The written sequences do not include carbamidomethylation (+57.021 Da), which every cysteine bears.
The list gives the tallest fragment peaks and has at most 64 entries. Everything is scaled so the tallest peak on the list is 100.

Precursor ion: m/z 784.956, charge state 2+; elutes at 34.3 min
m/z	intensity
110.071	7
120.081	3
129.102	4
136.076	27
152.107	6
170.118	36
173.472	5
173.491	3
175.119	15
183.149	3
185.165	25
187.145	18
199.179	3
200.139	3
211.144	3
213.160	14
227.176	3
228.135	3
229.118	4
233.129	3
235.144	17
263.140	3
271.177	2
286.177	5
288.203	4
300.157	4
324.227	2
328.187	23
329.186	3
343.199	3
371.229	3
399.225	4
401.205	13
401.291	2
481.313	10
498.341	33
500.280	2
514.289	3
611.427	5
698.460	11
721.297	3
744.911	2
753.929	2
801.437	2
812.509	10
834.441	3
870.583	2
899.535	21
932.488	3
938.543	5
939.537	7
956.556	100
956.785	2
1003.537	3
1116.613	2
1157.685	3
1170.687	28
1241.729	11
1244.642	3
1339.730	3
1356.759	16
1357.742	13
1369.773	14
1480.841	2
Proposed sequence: VLDAK(hib)GSNSLPLLR, 90%
Formula: C69H121N19O22
Monoisotopic mass: 1567.8934 Da
Explained intensity: 66%
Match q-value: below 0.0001
Observed mass: 1567.897 Da
Order not fixed by the main ion series: V1-L2
Peaks accounted for: 175.119 -> y1, 288.203 -> y2, 401.291 -> y3, 498.341 -> y4, 611.427 -> y5, 698.460 -> y6, 812.509 -> y7, 899.535 -> y8, 956.556 -> y9, 1170.687 -> y10, 1241.729 -> y11, 1356.759 -> y12, 213.160 -> b2, 328.187 -> b3, 399.225 -> b4, 271.177 -> y2-NH3, 481.313 -> y4-NH3, 938.543 -> y9-H2O, 939.537 -> y9-NH3, 1339.730 -> y12-NH3, 185.165 -> a2, 371.229 -> a4, 183.149 -> int LP-CO, 199.179 -> int LL-CO, 211.144 -> int LP, 227.176 -> int LL, 229.118 -> int LD, 286.177 -> int AK(hib), 300.157 -> int LDA, 324.227 -> int LPL, 343.199 -> int AK(hib)G, 401.205 -> int DAK(hib), 514.289 -> int LDAK(hib)

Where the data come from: Sample from Mus musculus. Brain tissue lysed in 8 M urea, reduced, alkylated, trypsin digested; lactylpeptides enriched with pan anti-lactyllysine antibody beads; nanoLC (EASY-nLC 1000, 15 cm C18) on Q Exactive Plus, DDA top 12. Digestion enzyme: trypsin. MS/MS on Q Exactive Plus, fragmentation by HCD.